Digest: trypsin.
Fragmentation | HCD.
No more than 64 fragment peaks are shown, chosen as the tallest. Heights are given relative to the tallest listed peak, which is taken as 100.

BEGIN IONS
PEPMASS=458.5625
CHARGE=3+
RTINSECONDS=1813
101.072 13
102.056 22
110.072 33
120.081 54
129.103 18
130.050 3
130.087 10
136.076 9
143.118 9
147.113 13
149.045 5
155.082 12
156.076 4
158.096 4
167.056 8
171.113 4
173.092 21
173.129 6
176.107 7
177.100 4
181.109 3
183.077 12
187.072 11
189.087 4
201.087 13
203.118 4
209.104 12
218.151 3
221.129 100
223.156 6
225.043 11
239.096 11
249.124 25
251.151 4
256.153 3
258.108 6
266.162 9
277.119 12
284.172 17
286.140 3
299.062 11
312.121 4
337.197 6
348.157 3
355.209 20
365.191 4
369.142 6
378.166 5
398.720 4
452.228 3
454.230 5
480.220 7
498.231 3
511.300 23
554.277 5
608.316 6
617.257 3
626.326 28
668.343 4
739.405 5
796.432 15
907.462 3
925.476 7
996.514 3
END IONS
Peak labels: 147.113 (y1 +K), 284.172 (y2 +H), 355.209 (y3 +A), 511.300 (y5 +GV), 256.153 (y5 2+), 626.326 (y6 +D), 739.405 (y7 +L), 796.432 (y8 +G), 398.720 (y8 2+), 925.476 (y9 +E), 996.514 (y10 +A), 249.124 (b2 +TF), 378.166 (b3 +E), 129.103 (y1-H2O), 130.087 (y1-NH3), 266.162 (y2-H2O), 337.197 (y3-H2O), 608.316 (y6-H2O), 907.462 (y9-H2O), 554.277 (y11-H2O 2+), 617.257 (b6-H2O), 221.129 (a2), 143.118 (int. GL-CO), 171.113 (int. GL), 173.092 (int. EA-CO), 181.109 (int. AH-CO), 183.077 (int. EA-H2O), 187.072 (int. EG), 201.087 (int. EA), 209.104 (int. AH), 258.108 (int. AEG), 277.119 (int. FE), 286.140 (int. GLD), 348.157 (int. FEA), 365.191 (int. GVAH), 102.056 (imm E), 110.072 (imm H), 120.081 (imm F)
Top hit: TFEAEGLDGVAHK
Assignment confidence: 0.99
Modified residues: none
Calculated mass: 1372.6623 Da
Precursor mass error: +2.5 ppm
Cleavages seen: 10 of 12
Residues the ladder does not order: T1-F2, G9-V10